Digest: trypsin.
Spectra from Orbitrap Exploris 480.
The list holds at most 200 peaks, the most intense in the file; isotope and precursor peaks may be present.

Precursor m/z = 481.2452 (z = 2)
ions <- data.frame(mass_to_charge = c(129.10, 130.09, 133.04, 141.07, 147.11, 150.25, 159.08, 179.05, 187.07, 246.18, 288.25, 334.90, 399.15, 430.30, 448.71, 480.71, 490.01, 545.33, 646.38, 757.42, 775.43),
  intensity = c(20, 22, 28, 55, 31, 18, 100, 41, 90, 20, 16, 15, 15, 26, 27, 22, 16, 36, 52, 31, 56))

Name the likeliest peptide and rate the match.
GEETDAIVK
Chance of being right: 0.99

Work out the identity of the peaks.
147.11 = y1, 246.18 = y2, 430.30 = y4, 545.33 = y5, 646.38 = y6, 775.43 = y7, 187.07 = b2, 129.10 = y1-H2O, 130.09 = y1-NH3, 757.42 = y7-H2O, 399.15 = b4-H2O, 159.08 = a2